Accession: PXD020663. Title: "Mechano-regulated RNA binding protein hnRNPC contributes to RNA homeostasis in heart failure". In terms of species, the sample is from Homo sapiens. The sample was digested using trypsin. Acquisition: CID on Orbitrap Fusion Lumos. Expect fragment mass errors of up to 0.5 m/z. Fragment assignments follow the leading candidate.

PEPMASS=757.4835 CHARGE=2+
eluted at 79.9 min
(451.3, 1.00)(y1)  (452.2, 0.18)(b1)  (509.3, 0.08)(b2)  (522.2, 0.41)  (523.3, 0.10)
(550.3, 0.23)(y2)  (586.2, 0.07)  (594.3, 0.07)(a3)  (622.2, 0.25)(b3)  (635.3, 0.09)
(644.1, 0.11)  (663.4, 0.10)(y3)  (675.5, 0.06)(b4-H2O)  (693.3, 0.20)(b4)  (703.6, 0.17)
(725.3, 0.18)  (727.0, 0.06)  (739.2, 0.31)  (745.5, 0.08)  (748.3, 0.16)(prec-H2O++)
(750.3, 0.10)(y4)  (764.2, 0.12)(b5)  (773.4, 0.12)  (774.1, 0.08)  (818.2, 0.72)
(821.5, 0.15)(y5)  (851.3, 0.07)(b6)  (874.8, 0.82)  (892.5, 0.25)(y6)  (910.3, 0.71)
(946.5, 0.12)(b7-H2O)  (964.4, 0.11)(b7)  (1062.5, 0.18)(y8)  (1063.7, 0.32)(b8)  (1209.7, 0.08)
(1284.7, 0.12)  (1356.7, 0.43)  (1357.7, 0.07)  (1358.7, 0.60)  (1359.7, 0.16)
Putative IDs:
  [+304.2071]-FGIAASLVK[+304.2071] [0.99]
Formula: C59[13C]14H122N12[15N]4O17 | Calculated monoisotopic mass: 1512.9525 Da | Precursor mass error: -0.0 ppm | Intensity explained: 41% | From protein: NADH dehydrogenase [ubiquinone] 1 alpha subcomplex subunit 11 (NDUFA11, Q86Y39) | Order not fixed by the main ion series: none